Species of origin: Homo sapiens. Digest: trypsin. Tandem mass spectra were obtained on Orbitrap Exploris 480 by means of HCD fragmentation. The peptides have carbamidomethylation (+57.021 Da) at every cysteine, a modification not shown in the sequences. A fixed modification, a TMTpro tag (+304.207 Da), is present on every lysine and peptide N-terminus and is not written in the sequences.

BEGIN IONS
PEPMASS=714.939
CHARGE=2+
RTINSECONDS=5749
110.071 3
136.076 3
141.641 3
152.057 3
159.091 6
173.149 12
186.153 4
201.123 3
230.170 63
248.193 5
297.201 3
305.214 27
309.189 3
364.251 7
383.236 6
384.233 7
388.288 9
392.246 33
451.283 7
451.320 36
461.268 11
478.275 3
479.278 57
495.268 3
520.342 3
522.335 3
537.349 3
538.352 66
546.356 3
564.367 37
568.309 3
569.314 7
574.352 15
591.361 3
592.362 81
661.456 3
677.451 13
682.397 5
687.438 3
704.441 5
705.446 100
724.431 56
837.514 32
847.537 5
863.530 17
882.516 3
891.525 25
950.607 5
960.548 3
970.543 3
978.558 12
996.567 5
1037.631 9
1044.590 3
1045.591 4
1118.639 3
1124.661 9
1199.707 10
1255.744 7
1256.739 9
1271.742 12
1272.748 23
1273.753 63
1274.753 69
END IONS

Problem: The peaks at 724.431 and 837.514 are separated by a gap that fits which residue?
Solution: With a residue mass of 113.084, leucine or isoleucine (L/I) matches the gap of 113.083.

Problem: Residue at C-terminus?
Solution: The residue is lysine (K).

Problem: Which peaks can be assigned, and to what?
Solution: 451.320 y1+ +K, 538.352 y2+ +S, 724.431 y3+ +W, 837.514 y4+ +L, 950.607 y5+ +I, 1037.631 y6+ +S, 392.246 b1+ +S, 479.278 b2+ +S, 592.362 b3+ +I, 705.446 b4+ +L, 891.525 b5+ +W, 978.558 b6+ +S, 520.342 y2-H2O+, 461.268 b2-H2O+, 574.352 b3-H2O+, 687.438 b4-H2O+, 960.548 b6-H2O+, 364.251 a1+, 451.283 a2+, 564.367 a3+, 677.451 a4+, 863.530 a5+, 201.123 internal SI, 159.091 immonium W, 305.214 intact tag

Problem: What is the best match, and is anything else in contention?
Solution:
1. SSILWSK [99%]

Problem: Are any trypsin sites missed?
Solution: No.

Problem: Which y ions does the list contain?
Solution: y1, y2, y3, y4, y5 and y6.

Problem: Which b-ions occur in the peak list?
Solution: b1, b2, b3, b4, b5 and b6.